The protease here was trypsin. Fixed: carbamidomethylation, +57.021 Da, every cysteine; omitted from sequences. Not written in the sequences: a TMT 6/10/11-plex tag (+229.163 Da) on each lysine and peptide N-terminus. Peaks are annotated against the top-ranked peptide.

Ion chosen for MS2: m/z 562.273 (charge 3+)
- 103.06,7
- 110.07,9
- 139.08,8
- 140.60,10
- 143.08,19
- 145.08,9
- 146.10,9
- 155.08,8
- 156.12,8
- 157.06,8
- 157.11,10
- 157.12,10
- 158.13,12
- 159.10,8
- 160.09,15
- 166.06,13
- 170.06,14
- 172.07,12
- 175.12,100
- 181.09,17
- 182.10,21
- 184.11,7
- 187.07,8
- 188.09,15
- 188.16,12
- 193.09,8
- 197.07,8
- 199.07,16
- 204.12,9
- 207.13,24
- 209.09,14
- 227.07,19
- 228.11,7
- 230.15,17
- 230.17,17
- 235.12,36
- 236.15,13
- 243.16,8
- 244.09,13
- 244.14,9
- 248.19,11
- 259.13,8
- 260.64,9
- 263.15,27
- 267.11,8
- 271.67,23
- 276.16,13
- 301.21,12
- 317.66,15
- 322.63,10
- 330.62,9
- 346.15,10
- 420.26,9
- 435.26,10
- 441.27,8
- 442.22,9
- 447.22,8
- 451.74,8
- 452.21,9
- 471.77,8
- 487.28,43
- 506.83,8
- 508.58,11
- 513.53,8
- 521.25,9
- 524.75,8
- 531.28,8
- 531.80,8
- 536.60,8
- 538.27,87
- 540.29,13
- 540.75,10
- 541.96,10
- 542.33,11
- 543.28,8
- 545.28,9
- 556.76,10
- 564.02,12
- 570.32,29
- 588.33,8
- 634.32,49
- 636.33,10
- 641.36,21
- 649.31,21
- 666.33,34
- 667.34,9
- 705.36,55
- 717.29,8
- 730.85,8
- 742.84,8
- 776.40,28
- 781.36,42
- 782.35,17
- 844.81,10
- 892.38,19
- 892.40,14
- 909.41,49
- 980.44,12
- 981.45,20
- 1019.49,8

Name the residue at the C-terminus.
Arginine, i.e. R.

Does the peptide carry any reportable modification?
Affirmative: oxidation on M3.

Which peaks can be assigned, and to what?
175.12 is y_1, 538.27 is y_4, 705.36 is b_4, 634.32 is b_3, 909.41 is y_7, 487.28 is b_2, 781.36 is y_6, 666.33 is y_5, 776.40 is b_5, 641.36 is b_4-CH4SO, 649.31 is y_5-NH3, 230.17 is tag ion, 892.40 is y_7-NH3, 301.21 is b_1, 980.44 is y_8, 157.11 is y_1-H2O, 521.25 is y_4-NH3, 110.07 is Imm-H, 1019.49 is b_7

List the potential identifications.
AWM(ox)AAQDQPHER, secure, 99%

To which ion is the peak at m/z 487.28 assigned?
The peak at m/z 487.28 is b_2: the first 2 residues (AW), charge 1+.

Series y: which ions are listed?
y1, y4, y5, y6, y7 and y8.

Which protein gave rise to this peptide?
Photosystem II D2 protein (psbD, A0A0S2IDI9, Haematococcus lacustris), residues 330 to 341.